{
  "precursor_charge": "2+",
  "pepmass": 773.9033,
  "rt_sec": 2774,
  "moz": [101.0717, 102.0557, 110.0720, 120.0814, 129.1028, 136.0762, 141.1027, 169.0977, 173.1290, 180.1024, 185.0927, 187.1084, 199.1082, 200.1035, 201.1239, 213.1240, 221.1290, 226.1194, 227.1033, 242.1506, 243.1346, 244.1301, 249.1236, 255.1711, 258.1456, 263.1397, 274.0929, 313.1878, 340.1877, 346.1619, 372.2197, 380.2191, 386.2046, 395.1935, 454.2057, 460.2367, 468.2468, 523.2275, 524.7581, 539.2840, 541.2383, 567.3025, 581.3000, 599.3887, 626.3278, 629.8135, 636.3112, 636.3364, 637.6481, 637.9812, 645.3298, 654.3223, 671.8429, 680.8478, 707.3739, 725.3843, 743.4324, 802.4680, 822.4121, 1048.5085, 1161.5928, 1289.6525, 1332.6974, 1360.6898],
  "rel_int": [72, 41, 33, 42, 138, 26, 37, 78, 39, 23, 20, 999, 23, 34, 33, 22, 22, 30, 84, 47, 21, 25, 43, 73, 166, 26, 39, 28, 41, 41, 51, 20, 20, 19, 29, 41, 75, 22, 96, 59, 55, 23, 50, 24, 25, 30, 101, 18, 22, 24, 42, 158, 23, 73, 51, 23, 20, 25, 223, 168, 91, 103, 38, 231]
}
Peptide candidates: {"SQTHSLPAPEIQAPA": "firm"}
Monoisotopic mass: 1545.7787 Da
Intensity explained: 81%
Bond coverage: 9 of 14
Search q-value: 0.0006
Protein match: Neurosecretory protein VGF (Vgf, Q0VGU4)
Residues: 123-137
Organism: Mus musculus
Precursor neutral mass: 1545.792 Da
Residues the ladder does not order: S1-H4, P7-A8, P14-A15
Fragment annotation:
m/z 101.07: immonium Q
m/z 102.06: immonium E
m/z 110.07: immonium H
m/z 169.10: y2-18
m/z 173.13: internal SL-28
m/z 187.11: y2
m/z 199.11: internal PE-28
m/z 200.10: internal QA
m/z 201.12: internal SL
m/z 227.10: internal PE
m/z 242.15: internal IQ
m/z 243.13: internal EI
m/z 258.15: y3
m/z 313.19: internal IQA
m/z 340.19: internal PEI
m/z 386.20: y4
m/z 395.19: internal PAPE
m/z 454.21: b4
m/z 460.24: b9^2
m/z 468.25: internal PEIQ
m/z 523.23: b5-18
m/z 524.76: b10^2
m/z 539.28: internal PEIQA
m/z 541.24: b5
m/z 581.30: b11^2
m/z 626.33: a6
m/z 636.31: b6-18
m/z 636.34: internal PAPEIQ
m/z 645.33: b12^2
m/z 654.32: b6
m/z 671.84: b13-18^2
m/z 680.85: b13^2
m/z 707.37: y7-18
m/z 725.38: y7
m/z 822.41: b8
m/z 1048.51: b10
m/z 1161.59: b11
m/z 1289.65: b12
m/z 1332.70: a13
m/z 1360.69: b13

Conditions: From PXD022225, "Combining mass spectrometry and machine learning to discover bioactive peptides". The analysed material came from Mus musculus. The sample: material: brain; strain: C57BL/KS; genotype: Lepr db/+; health: lean control; time: age 15 weeks. A protease was not used on the sample before the peptides were measured. Fragmentation = HCD.